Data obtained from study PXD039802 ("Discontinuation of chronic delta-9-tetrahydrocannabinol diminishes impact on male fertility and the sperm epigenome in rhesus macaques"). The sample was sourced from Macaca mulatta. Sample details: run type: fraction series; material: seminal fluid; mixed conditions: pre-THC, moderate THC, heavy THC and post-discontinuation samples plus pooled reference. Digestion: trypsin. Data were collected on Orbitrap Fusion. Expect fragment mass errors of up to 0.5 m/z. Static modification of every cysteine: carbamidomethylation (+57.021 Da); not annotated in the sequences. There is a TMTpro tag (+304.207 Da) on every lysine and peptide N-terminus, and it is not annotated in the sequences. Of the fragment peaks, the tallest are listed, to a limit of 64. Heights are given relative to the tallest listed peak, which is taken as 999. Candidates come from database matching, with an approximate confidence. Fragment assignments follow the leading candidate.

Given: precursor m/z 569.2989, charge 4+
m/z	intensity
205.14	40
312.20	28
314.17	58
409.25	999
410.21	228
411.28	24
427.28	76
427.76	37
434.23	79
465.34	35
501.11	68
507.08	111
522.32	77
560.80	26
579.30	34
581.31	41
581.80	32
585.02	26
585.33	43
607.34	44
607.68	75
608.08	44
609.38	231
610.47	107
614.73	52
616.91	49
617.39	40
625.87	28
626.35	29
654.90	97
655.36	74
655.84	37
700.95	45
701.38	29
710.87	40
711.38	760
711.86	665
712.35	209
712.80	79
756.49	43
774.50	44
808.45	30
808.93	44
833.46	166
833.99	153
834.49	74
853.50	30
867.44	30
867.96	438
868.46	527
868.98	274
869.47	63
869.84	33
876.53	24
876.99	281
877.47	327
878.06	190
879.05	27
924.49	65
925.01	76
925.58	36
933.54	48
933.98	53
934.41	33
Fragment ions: 312.20 = y2 | 409.25 = y3 | 410.21 = y3 iso1 | 434.23 = b1 | 522.32 = y4 | 609.38 = y5 | 610.47 = y5 iso1 | 625.87 = y10 2+ | 654.90 = b8 2+ | 711.38 = b9 2+ | 774.50 = b4 | 808.45 = y13 2+ | 833.46 = b11 2+ or a5 | 853.50 = y7 | 867.96 = b12-H2O 2+ | 876.99 = b12 2+ | 933.54 = b13 2+
Proposed sequence: EPQDSYHFLPFSLPHR, near certain
Mods: only the fixed ones; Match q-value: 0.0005; Protein match: Clusterin (CLU, A0A5F7ZJ02); Location: 239-254; Organism: Macaca mulatta; Order not fixed by the main ion series: P2-Q3, S5-Y6, H7-F8, P10-F11, H15-R16